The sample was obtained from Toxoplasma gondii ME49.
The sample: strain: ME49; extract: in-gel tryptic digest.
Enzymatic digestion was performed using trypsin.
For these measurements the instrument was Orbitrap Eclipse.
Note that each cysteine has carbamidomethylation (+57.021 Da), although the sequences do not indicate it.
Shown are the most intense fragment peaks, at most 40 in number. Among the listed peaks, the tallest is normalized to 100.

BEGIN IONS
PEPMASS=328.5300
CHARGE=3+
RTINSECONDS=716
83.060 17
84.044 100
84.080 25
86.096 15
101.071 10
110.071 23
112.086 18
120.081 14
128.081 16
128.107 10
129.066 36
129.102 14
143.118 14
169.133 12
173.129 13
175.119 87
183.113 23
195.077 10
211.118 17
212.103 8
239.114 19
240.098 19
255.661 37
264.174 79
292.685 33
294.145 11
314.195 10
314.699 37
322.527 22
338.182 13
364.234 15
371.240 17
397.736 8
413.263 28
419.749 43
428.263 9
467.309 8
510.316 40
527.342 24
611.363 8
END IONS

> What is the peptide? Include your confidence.
QQVTPVRR
How sure: firm
Alternative assignments: none

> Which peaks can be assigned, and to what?
175.12 y1, 527.34 y4, 264.17 y4++, 314.70 y5++, 364.23 y6++, 428.26 y7++, 314.20 y2-NH3, 413.26 y3-NH3, 510.32 y4-NH3, 255.66 y4-NH3++, 611.36 y5-NH3, 419.75 y7-NH3++, 239.11 b2-H2O, 240.10 b2-NH3, 338.18 b3-H2O, 101.07 a1, 322.53 p-H2O+++, 84.04 Q-NH3 immonium, 112.09 R-NH3 immonium